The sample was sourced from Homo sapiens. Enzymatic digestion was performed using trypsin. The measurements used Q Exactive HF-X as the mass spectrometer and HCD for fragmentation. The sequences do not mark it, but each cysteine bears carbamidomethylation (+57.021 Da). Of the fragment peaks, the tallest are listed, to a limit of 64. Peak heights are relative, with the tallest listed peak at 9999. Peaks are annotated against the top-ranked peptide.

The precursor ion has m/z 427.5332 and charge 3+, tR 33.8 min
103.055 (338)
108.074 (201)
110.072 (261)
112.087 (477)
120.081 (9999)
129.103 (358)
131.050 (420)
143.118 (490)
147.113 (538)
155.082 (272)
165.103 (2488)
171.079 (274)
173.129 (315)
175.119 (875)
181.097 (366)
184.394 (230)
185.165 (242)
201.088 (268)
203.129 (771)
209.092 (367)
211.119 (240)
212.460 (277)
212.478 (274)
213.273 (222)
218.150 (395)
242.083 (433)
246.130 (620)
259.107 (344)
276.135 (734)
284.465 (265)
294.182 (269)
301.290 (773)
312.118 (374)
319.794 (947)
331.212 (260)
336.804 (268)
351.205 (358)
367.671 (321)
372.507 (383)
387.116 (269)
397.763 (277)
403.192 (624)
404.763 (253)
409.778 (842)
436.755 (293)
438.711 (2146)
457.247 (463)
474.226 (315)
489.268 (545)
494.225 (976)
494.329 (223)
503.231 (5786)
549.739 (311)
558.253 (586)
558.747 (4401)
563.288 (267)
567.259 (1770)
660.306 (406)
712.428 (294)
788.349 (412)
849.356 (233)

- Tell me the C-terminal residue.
  R = arginine.

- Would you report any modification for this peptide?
  No, nothing to report.

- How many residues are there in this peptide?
  Residues: 10.

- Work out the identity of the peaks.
  175.119 [y(1)], 246.130 [y(3)^2], 367.671 [y(5)^2], 403.192 [y(6)^2], 438.711 [y(7)^2], 503.231 [y(8)^2], 567.259 [y(9)^2], 276.135 [b(2)], 474.226 [y(3)-NH3], 788.349 [y(6)-NH3], 494.225 [y(8)-H2O^2], 558.253 [y(9)-H2O^2], 558.747 [y(9)-NH3^2], 259.107 [b(2)-NH3], 201.088 [EA internal], 112.087 [immonium R-NH3], 120.081 [immonium F]

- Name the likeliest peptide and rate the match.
  FQEAANECRR
Assignment confidence: confident
Other candidates: none

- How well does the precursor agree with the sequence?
  From the calculated m/z, 427.5315, an error of +3.9 ppm follows.

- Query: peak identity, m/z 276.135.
  What appears at m/z 276.135 is b(2), namely the first 2 residues (FQ), charge 1+.

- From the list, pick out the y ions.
  y1, y3, y5, y6, y7, y8 and y9.

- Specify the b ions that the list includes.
  b2.